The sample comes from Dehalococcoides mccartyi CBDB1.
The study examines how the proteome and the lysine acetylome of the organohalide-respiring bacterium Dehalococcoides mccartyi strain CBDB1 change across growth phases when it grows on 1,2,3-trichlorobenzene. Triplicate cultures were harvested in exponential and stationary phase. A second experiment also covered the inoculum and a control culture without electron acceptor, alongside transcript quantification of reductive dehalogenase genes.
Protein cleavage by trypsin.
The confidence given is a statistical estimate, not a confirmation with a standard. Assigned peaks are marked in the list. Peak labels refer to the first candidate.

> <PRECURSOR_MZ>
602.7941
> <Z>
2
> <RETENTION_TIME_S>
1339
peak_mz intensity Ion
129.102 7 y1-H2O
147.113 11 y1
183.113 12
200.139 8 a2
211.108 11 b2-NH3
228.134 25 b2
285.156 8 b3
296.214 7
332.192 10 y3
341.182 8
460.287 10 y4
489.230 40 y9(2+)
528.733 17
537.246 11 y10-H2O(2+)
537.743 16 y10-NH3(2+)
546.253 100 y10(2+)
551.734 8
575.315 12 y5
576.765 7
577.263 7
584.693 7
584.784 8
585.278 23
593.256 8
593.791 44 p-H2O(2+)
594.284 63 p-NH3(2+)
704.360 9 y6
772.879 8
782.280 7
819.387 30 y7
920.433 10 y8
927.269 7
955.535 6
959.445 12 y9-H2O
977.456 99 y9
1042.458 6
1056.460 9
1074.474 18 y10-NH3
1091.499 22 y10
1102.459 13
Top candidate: INGTDEDKNAK (prob. 99%)
Mods: none
Monoisotopic mass: 1203.5731 Da
Error: +0.4 ppm
Bonds covered: 9 of 10
From protein: YvlB/LiaX N-terminal domain-containing protein (cbdbA565, A0A916KM28)
Residues: 55-65
Taxon: Dehalococcoides mccartyi
Peptide ends: one end was not made by the enzyme
Stretches of unproven order: N9-A10